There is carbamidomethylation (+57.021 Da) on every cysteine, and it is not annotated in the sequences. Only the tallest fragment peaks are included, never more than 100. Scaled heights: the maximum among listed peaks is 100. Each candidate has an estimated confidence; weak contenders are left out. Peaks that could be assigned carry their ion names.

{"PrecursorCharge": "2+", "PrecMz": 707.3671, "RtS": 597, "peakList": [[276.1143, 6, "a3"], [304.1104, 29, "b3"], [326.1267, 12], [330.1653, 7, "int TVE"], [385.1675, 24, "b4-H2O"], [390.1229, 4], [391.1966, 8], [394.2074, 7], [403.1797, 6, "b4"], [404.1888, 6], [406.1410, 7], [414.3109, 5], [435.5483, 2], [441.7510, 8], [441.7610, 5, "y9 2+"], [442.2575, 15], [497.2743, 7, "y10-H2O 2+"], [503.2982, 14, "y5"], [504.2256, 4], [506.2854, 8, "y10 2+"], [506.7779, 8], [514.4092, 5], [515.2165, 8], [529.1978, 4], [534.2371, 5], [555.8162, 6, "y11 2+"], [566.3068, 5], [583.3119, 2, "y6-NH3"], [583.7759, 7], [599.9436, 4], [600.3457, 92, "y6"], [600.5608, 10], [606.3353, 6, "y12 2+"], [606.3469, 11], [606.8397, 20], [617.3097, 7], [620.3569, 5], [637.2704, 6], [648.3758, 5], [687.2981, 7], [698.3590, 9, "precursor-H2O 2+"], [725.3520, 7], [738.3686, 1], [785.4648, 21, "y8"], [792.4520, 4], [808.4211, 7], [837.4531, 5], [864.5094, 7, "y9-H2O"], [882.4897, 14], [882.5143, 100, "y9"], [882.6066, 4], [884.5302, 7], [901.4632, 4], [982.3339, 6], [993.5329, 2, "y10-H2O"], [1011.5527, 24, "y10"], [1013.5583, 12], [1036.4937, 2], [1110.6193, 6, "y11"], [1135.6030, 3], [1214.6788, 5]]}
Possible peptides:
  SDTVEPGKPGVATR (confidence 99%)
Modified residues: none
Calculated monoisotopic mass: 1412.7260 Da
Bonds covered: 7 of 13
Protein: Rho family-interacting cell polarization regulator 2 (Ripor2, Q80U16)
Taxon: Mus musculus
Precursor neutral mass: 1412.720 Da
Order not shown by the fragments: S1-D2, G7-K8, G10-R14

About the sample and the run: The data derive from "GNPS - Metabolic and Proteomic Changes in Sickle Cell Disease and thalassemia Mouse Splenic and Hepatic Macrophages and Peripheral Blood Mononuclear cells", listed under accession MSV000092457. The sample derives from Mus musculus. Recorded for this sample: material: spleen macrophages; health: beta-thalassemia; genotype: Hbbth3/+ (heterozygous beta1/beta2 globin deletion). Protein cleavage by trypsin. For these measurements the instrument was timsTOF Pro 2.